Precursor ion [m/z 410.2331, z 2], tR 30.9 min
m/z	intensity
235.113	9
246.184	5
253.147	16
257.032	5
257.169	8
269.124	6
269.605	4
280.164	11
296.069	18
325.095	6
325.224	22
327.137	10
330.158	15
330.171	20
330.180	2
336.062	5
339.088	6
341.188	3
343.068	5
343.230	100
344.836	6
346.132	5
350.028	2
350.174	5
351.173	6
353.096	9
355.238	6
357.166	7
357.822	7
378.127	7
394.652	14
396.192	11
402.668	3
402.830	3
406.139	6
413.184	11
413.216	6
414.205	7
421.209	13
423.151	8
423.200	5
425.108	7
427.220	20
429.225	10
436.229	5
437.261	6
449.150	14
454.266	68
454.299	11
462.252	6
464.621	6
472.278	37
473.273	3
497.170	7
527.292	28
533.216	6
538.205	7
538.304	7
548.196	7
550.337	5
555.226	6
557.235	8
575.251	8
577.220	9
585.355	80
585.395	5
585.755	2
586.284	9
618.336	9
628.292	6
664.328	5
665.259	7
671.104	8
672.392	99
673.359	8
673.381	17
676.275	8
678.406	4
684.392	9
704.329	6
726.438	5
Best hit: FSLEPVK [0.99]
Modified residues: none | Elemental formula: C39H62N8O11 | Bonds covered: 6 of 6 | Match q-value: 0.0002 | Source protein: Peptidoglycan binding domain/FecR protein (CCNA_03435, A0A0H3CEX3) | Position in protein: 286-292 | Organism: Caulobacter vibrioides
Peaks accounted for:
mz,ion
246.184,y(2)
325.224,y(3)-H2O
330.180,b(3)-H2O
343.230,y(3)
427.220,internal SLEP
454.266,y(4)-H2O
472.278,y(4)
585.355,y(5)
672.392,y(6)
673.359,b(6)

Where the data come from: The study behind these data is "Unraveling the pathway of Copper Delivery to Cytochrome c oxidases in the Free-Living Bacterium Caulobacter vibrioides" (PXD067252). The sample derives from Caulobacter vibrioides NA1000. Conditions of this sample: strain: NA1000; material: whole cells. Digestion protease: trypsin. Measured on timsTOF Pro.